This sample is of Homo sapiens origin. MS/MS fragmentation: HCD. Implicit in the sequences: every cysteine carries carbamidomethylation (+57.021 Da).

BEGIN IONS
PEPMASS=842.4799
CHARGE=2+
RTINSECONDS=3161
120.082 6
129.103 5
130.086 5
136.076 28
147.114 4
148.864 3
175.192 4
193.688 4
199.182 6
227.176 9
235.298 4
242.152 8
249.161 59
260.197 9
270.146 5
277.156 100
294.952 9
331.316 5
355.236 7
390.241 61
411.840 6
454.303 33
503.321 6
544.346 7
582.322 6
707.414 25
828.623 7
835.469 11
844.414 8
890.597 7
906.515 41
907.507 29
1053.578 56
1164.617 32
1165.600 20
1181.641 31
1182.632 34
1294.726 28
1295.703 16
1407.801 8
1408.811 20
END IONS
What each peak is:
ion	m/z
y1 +K	147.11
y2 +L	260.20
y5 +GNI	544.35
y6 +Y	707.41
y7 +Q	835.47
y8 +A	906.52
y9 +F	1053.58
y10 +Q	1181.64
y11 +L	1294.73
y12 +L	1407.80
b2 +YI	277.16
b3 +L	390.24
b4 +L	503.32
y1-H2O	129.10
y1-NH3	130.09
y10-NH3	1164.62
a2	249.16
internal IL-CO	199.18
internal IL	227.18
internal LQ	242.15
internal LLQ	355.24
imm(F)	120.08
imm(Y)	136.08
Call: YILLQFAQYGNILK
Confidence in the match: 0.99
Modifications: none | Elemental formula: C82H126N18O20 | Calculated mass: 1682.9396 Da | Bonds covered: 10 of 13 | Protein match: Nucleoporin NUP35 (NUP35, Q8NFH5) | Protein positions: 188-201 | Measured neutral mass: 1682.945 Da | Order not fixed by the main ion series: Y1-I2, G10-I12